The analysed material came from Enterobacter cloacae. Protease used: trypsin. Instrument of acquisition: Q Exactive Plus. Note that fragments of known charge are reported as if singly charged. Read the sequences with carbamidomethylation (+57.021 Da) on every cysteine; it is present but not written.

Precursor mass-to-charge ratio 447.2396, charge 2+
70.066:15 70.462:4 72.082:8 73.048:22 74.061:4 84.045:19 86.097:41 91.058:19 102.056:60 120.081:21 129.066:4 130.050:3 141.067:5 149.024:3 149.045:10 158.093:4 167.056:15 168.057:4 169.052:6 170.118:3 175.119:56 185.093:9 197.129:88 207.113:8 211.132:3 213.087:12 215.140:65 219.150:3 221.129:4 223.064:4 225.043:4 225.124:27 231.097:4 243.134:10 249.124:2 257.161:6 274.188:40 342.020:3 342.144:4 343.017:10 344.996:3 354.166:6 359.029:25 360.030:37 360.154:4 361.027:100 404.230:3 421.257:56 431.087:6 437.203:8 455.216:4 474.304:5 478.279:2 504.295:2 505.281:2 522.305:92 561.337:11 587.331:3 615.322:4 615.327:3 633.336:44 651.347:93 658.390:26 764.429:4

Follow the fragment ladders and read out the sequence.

For precursor m/z 447.2396 and charge 2+: neutral mass 892.465 Da.

y series, C-terminal end first, starting from the mass of water plus a proton (19.018):
y1 175.119: +156.101 = R
y2 274.188: +99.069 = V
y3 421.257: +147.069 = F
y4 522.305: +101.048 = T
y5 651.347: +129.042 = E
y6 764.429: +113.082 = L/I
Mass difference, last y ion to MH+: 129.04 = E

ELETFVR is the matched peptide, and its calculated mass is 892.465 Da. The mass differences alone cannot distinguish L from I.

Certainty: near certain
What each peak is:
651.35 → y5+
522.31 → y4+
215.14 → a2+
102.06 → a1+
175.12 → y1+
421.26 → y3+
633.34 → y5-H2O+
86.10 → Imm-L/I
274.19 → y2+
225.12 → b2-H2O+
120.08 → Imm-F
84.05 → Imm-E-H2O
213.09 → internal-ET-H2O
243.13 → b2+
72.08 → Imm-V
257.16 → y2-NH3+
354.17 → b3-H2O+
455.22 → b4-H2O+
764.43 → y6+
231.10 → internal-ET
74.06 → Imm-T
221.13 → internal-TF-CO
158.09 → y1-NH3+
404.23 → y3-NH3+
249.12 → internal-TF
505.28 → y4-NH3+
504.30 → y4-H2O+